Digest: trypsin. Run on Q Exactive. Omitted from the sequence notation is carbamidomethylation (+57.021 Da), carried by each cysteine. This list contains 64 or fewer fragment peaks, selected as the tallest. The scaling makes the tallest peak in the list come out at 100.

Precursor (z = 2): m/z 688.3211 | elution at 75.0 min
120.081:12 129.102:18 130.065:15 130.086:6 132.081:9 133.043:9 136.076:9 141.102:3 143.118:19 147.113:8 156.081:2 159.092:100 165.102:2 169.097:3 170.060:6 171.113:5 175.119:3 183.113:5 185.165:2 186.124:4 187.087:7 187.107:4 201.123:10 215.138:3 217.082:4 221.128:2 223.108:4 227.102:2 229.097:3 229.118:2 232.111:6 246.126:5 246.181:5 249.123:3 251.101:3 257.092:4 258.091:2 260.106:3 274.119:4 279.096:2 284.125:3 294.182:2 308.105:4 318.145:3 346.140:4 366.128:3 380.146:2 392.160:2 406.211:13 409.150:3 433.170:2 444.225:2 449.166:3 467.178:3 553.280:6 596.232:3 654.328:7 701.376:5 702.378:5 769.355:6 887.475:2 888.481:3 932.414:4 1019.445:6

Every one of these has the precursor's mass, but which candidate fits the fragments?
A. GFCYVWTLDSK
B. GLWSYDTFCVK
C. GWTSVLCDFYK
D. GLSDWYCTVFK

Choice B (GLWSYDTFCVK).

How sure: 0.99
Interpreted peaks: 147.113 [y_1], 246.181 [y_2], 406.211 [y_3], 553.280 [y_4], 654.328 [y_5], 769.355 [y_6], 932.414 [y_7], 1019.445 [y_8], 171.113 [b_2], 444.225 [b_4], 129.102 [y_1-H2O], 130.086 [y_1-NH3], 143.118 [a_2], 217.082 [internal DT], 221.128 [internal TF-CO], 223.108 [internal SY-CO], 232.111 [internal CV-CO], 246.126 [internal WS-CO], 249.123 [internal TF], 251.101 [internal SY], 260.106 [internal CV], 274.119 [internal WS], 279.096 [internal YD], 308.105 [internal FC], 366.128 [internal SYD], 380.146 [internal YDT], 467.178 [internal SYDT], 120.081 [immonium F], 133.043 [immonium C(cam)], 136.076 [immonium Y], 159.092 [immonium W]